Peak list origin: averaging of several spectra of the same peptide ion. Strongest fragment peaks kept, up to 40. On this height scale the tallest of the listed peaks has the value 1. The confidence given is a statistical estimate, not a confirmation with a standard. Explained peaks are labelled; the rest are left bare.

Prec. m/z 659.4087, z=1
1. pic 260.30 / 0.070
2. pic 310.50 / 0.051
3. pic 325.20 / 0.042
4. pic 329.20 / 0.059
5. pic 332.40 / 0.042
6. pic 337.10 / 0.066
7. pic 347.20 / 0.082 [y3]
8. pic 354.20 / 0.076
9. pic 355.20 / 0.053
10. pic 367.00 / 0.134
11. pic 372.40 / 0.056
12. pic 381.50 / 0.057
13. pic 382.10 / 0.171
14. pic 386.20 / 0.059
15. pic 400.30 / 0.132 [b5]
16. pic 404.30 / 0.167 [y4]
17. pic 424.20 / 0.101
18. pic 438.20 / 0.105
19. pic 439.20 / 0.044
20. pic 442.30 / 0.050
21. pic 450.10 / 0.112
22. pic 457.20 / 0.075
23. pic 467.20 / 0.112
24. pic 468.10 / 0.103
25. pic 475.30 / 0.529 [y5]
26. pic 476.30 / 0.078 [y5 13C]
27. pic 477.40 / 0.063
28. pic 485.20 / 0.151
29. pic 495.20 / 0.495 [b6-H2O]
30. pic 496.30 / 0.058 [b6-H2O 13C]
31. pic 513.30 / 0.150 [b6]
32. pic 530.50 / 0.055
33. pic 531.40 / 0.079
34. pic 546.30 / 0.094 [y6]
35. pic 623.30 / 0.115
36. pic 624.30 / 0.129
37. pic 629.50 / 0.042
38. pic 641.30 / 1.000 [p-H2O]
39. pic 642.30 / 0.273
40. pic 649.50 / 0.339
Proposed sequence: LAAGSLK
Match confidence: 0.99
Next best: n/a
Formula: C29H54N8O9; Explained intensity: 49%; Bond coverage: 6 of 6; Protein match: Alanine--tRNA ligase (alaS, P00957); Location: 537-543; Order not shown by the fragments: none

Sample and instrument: In terms of species, the sample is from Escherichia coli. Fragmentation: CID. Expect fragment mass errors of up to 0.5 m/z.